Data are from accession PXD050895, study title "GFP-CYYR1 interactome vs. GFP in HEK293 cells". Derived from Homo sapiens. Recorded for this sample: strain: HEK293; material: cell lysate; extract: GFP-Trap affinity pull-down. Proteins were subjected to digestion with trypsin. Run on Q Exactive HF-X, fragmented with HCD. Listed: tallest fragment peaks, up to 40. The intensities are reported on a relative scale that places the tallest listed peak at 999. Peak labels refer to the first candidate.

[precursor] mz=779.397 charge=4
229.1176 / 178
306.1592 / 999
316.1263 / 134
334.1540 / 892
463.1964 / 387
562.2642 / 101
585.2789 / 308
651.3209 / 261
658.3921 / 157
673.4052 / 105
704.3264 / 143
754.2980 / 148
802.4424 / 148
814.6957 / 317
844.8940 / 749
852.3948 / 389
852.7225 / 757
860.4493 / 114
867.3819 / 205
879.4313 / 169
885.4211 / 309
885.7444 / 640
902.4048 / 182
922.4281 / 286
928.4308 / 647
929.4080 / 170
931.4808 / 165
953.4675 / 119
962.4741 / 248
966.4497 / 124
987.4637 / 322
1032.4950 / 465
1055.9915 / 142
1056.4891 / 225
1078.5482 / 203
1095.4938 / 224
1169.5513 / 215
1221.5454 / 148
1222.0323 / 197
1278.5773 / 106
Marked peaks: 673.41 y6 | 802.44 y7 | 931.48 y8 | 953.47 b16-H2O²⁺ | 962.47 b16²⁺ | 1078.55 y9
Match: ELEQNANHPHRIEIQNIFEEAQSLVR
Estimated probability: 0.60
Close rivals: -
Probably co-isolated: FWEVISDEHGIDPTGTYHGDSDLQLER, charge 4, m/z 779.86; its peaks: 334.15 b2 | 463.20 b3 | 562.26 b4 | 658.39 y5 | 860.45 y7 | 1032.50 y9 | 1169.55 y10